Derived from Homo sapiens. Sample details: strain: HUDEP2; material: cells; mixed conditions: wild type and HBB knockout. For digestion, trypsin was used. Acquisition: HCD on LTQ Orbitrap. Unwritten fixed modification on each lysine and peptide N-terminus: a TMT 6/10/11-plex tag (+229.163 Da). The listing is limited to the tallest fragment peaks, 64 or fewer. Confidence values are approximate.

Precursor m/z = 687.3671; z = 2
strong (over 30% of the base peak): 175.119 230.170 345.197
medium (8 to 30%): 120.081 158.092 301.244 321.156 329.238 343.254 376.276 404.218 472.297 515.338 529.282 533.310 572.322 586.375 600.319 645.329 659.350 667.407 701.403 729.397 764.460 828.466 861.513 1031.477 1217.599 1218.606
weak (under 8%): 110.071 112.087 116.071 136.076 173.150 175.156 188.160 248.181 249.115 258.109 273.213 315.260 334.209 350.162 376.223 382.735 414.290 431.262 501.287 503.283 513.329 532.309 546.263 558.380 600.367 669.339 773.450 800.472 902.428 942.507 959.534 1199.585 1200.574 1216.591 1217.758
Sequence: LEQEVNQER [confident]
PTMs: only the fixed ones; Formula: C54[13C]4H97N16[15N]O21; Bond coverage: 6 of 8; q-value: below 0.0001; Protein match: Breakpoint cluster region protein (BCR, P11274); Protein positions: 45-53; Order not fixed by the main ion series: Q3-E4, Q7-E8
Matched peaks: 230.170 [whole tag], 175.119 [y1], 729.397 [b4], 472.297 [b2], 158.092 [y1-NH3], 1031.477 [y8], 828.466 [b5], 343.254 [b1], 701.403 [a4], 645.329 [y5], 902.428 [y7], 315.260 [a1], 942.507 [b6], 112.087 [imm R-NH3], 800.472 [a5], 546.263 [y4]